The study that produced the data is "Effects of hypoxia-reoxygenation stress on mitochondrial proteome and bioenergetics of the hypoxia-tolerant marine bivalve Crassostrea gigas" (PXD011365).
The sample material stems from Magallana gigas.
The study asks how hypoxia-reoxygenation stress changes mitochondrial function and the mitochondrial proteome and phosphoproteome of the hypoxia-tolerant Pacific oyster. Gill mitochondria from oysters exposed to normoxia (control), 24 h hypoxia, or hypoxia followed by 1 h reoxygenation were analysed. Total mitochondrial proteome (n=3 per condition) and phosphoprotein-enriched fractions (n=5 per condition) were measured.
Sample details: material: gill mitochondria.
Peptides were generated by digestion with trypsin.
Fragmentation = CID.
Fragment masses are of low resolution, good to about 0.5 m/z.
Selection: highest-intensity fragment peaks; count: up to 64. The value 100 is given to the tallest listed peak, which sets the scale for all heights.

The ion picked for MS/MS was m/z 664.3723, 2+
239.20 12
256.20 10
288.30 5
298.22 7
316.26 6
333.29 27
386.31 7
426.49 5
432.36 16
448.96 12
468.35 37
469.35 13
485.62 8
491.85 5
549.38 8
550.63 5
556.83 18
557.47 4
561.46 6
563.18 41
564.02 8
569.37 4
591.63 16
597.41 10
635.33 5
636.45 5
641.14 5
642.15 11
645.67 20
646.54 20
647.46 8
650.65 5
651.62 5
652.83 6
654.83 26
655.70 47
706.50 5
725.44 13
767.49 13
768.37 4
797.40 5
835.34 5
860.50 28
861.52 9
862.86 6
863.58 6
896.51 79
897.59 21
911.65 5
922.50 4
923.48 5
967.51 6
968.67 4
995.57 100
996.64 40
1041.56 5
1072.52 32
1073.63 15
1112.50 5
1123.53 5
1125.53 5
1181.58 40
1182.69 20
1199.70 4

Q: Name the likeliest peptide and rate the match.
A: VRPDTVVEVWK
Chance of being right: 0.99

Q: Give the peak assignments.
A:
333.29 → y2
432.36 → y3
561.46 → y4
860.50 → y7
1072.52 → y9
256.20 → b2
468.35 → b4
569.37 → b5
767.49 → b7
896.51 → b8
448.96 → b8²⁺
995.57 → b9
1181.58 → b10
591.63 → b10²⁺
316.26 → y2-NH3
239.20 → b2-NH3
967.51 → a9
655.70 → prec-H2O²⁺
469.35 → b4 13C
768.37 → b7 13C
861.52 → y7 13C
897.59 → b8 13C
996.64 → b9 13C
1073.63 → y9 13C
1182.69 → b10 13C

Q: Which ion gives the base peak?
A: The signal at m/z 995.57 is annotated b9: the first 9 residues (VRPDTVVEV), charge 1+.